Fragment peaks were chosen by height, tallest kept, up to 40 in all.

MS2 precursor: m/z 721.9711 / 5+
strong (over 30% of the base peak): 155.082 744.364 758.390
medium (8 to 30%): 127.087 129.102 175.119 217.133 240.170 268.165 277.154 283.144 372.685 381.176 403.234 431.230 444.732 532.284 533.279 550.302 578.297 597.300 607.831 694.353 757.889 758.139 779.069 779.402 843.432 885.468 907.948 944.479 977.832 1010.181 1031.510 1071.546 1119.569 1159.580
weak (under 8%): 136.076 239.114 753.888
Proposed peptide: GPLYFPPADKNAPPPTKPVETQTQSTVPDKNDR
Chance of being right: 90%
PTMs: none
Explained intensity: 70%
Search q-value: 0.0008
Neutral mass: 3604.819 Da
Residues the ladder does not order: G1-P2, P7-A8, D9-A12, P14-K17, P18-T23, T26-V27, P28-D29, K30-D32
Annotation:
mz,ion
175.119,y1
532.284,y4
744.364,y6
372.685,y6++
944.479,y8
1031.510,y9
1159.580,y10
907.948,y16++
1119.569,y20++
779.069,y21+++
977.832,y27+++
1010.181,y28+++
155.082,b2
268.165,b3
431.230,b4
578.297,b5
843.432,b8
127.087,a2
240.170,a3
403.234,a4
550.302,a5
277.154,LY internal
381.176,PPAD internal
597.300,PADKNA internal
136.076,immonium Y
779.402,y21+++ isotope

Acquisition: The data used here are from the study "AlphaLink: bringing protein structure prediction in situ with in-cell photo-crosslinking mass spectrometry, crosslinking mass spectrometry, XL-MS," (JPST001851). Species: Escherichia coli. Photo-leucine labelled E. coli UV-crosslinked in cells; membrane enrichment, SDS-PAGE in-gel trypsin digestion, SCX then SEC fractionation; C18 nanoLC on Orbitrap Fusion Lumos, DDA, decision-tree HCD, Orbitrap MS2. Conditions of this sample: run type: fraction series; strain: K12; material: cells; treatment: photo-leucine labelling and in-cell UV crosslinking; dose: 0.75 mM photo-leucine; time: 22 h growth; medium: M9 minimal medium with 0.2% glucose; extract: membrane fraction, crosslinked peptides enriched by SCX and SEC; fraction: SCX20_SEC6. Proteins were digested with trypsin. Which instrument? Orbitrap Fusion Lumos.